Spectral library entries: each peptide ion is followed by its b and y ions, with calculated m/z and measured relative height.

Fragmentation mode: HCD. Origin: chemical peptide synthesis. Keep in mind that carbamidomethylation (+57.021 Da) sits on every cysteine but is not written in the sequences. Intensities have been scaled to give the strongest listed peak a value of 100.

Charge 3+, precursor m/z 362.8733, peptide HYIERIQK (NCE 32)
147.113	15	y1
301.130	52	b2
350.182	100	b5^2
388.255	3	y3
406.724	7	b6^2
414.214	13	b3
470.754	6	b7^2
475.277	3	y7^2
543.256	8	b4
544.357	5	y4
673.399	32	y5
699.357	6	b5
786.483	20	y6

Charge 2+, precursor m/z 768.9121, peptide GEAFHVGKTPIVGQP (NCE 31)
116.071	48	y1
187.071	25	b2
244.129	10	y2
258.108	35	b3
301.151	11	y3
400.219	7	y4
405.177	7	b4
512.764	22	b10^2
542.236	80	b5
566.827	8	y11^2
569.306	38	b11^2
610.356	28	y6
618.840	34	b12^2
641.304	100	b6
647.351	9	b13^2
698.326	23	b7
711.380	83	b14^2
826.421	27	b8
896.520	22	y9
927.468	39	b9
995.588	17	y10
1132.647	9	y11
1137.605	42	b11
1236.674	43	b12
1293.695	27	b13
1421.754	14	b14

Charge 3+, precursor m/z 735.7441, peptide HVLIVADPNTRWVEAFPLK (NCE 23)
237.135	37	b2
350.219	5	b3
357.250	11	y3
463.303	5	b4
729.399	100	y12^2
748.435	32	b7
822.431	11	y14^2
851.457	5	b15^2
871.965	11	y15^2
928.507	16	y16^2
985.049	74	y17^2
1034.583	11	y18^2

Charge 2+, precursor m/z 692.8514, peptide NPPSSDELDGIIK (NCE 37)
147.113	71	y1
212.103	38	b2
260.197	76	y2
309.156	15	b3
373.281	7	y3
430.302	96	y4
545.329	36	y5
587.304	36	y11^2
635.830	52	y12^2
658.413	33	y6
787.456	32	y7
840.373	2	b8
902.483	31	y8
989.515	44	y9
1076.547	68	y10
1173.600	100	y11

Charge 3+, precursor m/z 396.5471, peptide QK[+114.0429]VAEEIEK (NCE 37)
147.113	100	y1
276.155	99	y2
371.204	15	b2
389.239	58	y3
470.272	13	b3
518.282	41	y4
647.325	26	y5
718.362	32	y6
799.394	5	b6
817.430	12	y7

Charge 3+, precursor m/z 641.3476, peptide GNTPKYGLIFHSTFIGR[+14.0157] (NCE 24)
172.072	15	b2
273.119	27	b3
416.227	67	y7^2
489.761	29	y8^2
506.309	15	y4
546.303	6	y9^2
607.356	40	y5
614.827	74	b11^2
631.356	14	y11^2
658.343	35	b12^2
694.388	100	y6
708.867	6	b13^2
712.888	25	y12^2
776.935	4	y13^2
825.462	96	y14^2
831.447	50	y7
875.986	5	y15^2
944.520	26	b9
978.516	9	y8
1091.600	39	y9

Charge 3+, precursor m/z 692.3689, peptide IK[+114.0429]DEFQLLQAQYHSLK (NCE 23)
147.113	17	y1
260.197	6	y2
347.229	24	y3
356.229	22	b2
374.187	5	b5^2
423.727	10	y7^2
438.217	43	b6^2
471.256	6	b3
484.288	17	y4
487.756	24	y8^2
494.759	52	b7^2
544.298	30	y9^2
551.301	21	b8^2
600.299	14	b4
600.840	11	y10^2
615.330	12	b9^2
647.351	26	y5
650.848	10	b10^2
664.870	9	y11^2
738.404	8	y12^2
747.367	17	b5
775.410	41	y6
846.447	82	y7
860.439	76	y14^2
864.939	15	b13^2
875.426	77	b6
908.455	11	b14^2
964.997	9	b15^2
974.505	100	y8
981.508	32	y15^2
988.510	70	b7
1087.589	33	y9
1101.594	25	b8
1200.674	9	y10
1229.652	6	b9